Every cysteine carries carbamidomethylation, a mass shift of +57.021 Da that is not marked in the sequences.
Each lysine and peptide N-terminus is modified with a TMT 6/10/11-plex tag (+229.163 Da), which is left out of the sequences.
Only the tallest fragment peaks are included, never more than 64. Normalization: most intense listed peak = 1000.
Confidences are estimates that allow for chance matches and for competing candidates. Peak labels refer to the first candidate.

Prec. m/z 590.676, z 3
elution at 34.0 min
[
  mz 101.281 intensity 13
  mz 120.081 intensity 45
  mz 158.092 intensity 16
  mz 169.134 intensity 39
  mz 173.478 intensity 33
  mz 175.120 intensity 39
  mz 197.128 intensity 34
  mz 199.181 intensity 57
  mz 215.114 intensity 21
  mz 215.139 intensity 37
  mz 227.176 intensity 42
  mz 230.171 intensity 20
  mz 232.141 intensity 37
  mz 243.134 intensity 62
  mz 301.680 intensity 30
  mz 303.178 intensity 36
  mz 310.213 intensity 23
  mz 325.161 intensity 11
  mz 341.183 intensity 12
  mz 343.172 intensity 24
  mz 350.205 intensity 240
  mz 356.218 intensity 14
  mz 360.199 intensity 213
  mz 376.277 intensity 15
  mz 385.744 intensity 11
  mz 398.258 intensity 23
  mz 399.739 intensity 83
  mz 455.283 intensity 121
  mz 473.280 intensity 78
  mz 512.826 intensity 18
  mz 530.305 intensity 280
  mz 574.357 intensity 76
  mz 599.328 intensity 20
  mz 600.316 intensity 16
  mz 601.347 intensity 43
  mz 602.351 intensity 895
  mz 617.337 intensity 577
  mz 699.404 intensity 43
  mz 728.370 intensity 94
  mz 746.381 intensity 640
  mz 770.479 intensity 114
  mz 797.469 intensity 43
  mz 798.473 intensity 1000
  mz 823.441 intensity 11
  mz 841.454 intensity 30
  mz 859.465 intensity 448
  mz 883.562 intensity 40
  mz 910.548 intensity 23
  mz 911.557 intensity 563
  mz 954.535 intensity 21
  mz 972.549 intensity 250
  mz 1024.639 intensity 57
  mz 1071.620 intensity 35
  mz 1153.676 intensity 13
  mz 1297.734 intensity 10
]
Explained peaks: [(175.120, "y1 +R"), (232.141, "y2 +G"), (303.178, "y3 +A"), (360.199, "y4 +G"), (473.280, "y5 +L"), (530.305, "y6 +G"), (617.337, "y7 +S"), (746.381, "y8 +E"), (859.465, "y9 +L"), (972.549, "y10 +L"), (1071.620, "y11 +V"), (398.258, "b2 +PA"), (455.283, "b3 +G"), (602.351, "b4 +F"), (699.404, "b5 +P"), (798.473, "b6 +V"), (911.557, "b7 +L"), (1024.639, "b8 +L"), (1153.676, "b9 +E"), (1297.734, "b11 +SG"), (158.092, "y1-NH3"), (215.114, "y2-NH3"), (343.172, "y4-NH3"), (599.328, "y7-H2O"), (600.316, "y7-NH3"), (728.370, "y8-H2O"), (841.454, "y9-H2O"), (954.535, "y10-H2O"), (574.357, "a4"), (770.479, "a6"), (883.562, "a7"), (169.134, "PV-CO internal"), (197.128, "PV internal"), (199.181, "LL-CO internal"), (215.139, "LE-CO internal"), (227.176, "LL internal"), (243.134, "LE internal"), (310.213, "PVL internal"), (356.218, "LLE internal"), (120.081, "immonium F"), (230.171, "tag ion")]
Peptide call: PAGFPVLLESGLGAGR (very strong)
Modified residues: only the fixed ones; Elemental formula: C78[13C]4H133N20[15N]O22; Calculated mass: 1769.0039 Da; Explained intensity: 91%; Species: Chlamydomonas reinhardtii; Order not fixed by the main ion series: P1-A2

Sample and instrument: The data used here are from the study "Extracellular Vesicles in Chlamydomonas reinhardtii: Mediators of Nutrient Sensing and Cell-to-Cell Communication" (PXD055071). The sample was taken from Chlamydomonas reinhardtii. Conditions of this sample: material: extracellular vesicles from culture medium. Enzymatic digestion was performed using trypsin. Fragmentation: HCD; instrument: Orbitrap Fusion.